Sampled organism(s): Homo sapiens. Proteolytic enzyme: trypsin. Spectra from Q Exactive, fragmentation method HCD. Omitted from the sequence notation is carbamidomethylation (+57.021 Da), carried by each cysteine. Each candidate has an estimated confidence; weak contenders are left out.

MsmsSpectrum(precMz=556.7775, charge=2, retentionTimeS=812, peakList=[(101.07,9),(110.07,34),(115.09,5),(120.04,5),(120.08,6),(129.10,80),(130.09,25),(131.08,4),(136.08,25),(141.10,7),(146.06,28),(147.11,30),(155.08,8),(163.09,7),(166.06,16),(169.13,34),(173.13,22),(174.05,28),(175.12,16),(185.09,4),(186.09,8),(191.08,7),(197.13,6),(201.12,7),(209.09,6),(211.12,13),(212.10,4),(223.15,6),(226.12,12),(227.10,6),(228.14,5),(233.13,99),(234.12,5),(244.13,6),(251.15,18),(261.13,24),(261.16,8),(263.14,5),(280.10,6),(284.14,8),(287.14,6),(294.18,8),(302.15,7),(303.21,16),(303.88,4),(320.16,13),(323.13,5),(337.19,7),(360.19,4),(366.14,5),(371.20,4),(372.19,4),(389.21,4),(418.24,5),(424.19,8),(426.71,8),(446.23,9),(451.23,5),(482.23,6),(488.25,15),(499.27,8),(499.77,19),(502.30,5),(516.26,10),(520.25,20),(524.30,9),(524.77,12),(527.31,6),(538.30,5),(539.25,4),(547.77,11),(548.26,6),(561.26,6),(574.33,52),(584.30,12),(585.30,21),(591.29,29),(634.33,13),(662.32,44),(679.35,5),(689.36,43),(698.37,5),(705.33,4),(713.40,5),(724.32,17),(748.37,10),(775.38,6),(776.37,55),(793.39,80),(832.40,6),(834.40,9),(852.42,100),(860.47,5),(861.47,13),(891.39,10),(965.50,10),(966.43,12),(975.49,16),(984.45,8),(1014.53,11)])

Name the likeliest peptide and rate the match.
ARYEAANW(+3.99)K
P(correct): 90%
Other candidates: M(+15.99)IYDGVDRK 5%
More than one sequence is compatible with the scan.

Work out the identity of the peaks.
y1-H2O 129.10, y1-NH3 130.09, imm(Y) 136.08, y1 147.11, b2-NH3 211.12, b2 228.14, y2-NH3 320.16, y2 337.19, y3 451.23, b4 520.25, prec-H2O^2 547.77, prec-NH3^2 548.26, b5 591.29, a6 634.33, b6 662.32, a7 748.37, b7 776.37

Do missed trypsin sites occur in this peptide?
Yes, 1; the enzyme did not cut after R2.